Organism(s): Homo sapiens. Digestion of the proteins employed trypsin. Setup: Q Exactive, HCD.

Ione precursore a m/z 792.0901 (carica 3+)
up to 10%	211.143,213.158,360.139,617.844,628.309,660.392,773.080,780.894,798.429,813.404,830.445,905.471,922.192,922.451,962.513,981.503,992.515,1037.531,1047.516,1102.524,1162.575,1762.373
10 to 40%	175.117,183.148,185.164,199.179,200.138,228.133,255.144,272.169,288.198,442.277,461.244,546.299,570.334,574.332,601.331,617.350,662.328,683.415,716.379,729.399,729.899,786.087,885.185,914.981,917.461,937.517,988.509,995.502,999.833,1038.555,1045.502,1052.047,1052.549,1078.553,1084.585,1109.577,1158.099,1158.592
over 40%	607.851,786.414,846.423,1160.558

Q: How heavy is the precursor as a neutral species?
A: Result 2373.248 Da; calc: (m/z − 1.00728) × 3.

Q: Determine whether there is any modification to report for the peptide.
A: No modifications to list.

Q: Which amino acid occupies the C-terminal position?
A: R = arginine.

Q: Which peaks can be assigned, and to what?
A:
y1: 175.117
y2: 272.169
y4: 442.277
y5: 570.334
y6: 683.415
y10++: 607.851
y12++: 729.399
y15++: 914.981
y18++: 1109.577
b4: 546.299
b7: 917.461
b9: 1160.558
b13++: 846.423
b16++: 995.502
b17++: 1052.047
y2-NH3: 255.144
y8-NH3: 937.517
y9-NH3: 1084.585
b10-H2O++: 628.309
precursor-H2O+++: 786.087
precursor-NH3+++: 786.414
internal-LP-CO: 183.148
internal-LP: 211.143
y12++ M+1: 729.899
b17++ M+1: 1052.549

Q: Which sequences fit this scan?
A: RLFELEEQDLFRDIQGLPR
Probability correct: 0.99
Competing matches: n/a